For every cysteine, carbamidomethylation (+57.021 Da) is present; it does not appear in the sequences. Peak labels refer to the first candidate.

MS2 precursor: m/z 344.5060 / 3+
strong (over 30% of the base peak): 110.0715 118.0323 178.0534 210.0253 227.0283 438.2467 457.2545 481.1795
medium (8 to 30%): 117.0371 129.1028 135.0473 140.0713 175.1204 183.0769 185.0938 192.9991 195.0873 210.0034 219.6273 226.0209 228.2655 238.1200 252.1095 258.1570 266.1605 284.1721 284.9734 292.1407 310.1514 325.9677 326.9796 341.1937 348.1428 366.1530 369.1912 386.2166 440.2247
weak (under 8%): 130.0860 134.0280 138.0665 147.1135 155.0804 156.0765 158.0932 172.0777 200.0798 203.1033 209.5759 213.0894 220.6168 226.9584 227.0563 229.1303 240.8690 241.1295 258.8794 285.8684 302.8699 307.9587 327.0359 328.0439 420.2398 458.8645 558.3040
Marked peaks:
m/z 147.1135: y1 +K
m/z 284.1721: y2 +H
m/z 341.1937: y3 +G
m/z 438.2467: y4 +P
m/z 219.6273: y4 2+
m/z 252.1095: b2 +HN
m/z 366.1530: b3 +N
m/z 481.1795: b4 +D
m/z 129.1028: y1-H2O
m/z 130.0860: y1-NH3
m/z 266.1605: y2-H2O
m/z 348.1428: b3-H2O
m/z 292.1407: PGH internal
m/z 110.0715: Imm-H
Candidates: {"HNNDIPGHK": "99%"}
PTMs: none
Error: +1.7 ppm
Share of listed intensity explained: 36%
Backbone bonds with an ion: 7 of 8
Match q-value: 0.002
Precursor neutral mass: 1030.496 Da
Peptide ends: one end was not made by the enzyme
Order not fixed by the main ion series: H1-N2

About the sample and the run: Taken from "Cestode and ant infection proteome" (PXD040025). The sample was taken from Temnothorax nylanderi. The enzyme used for digestion was trypsin. Spectra were acquired by HCD fragmentation; the instrument was Q Exactive HF.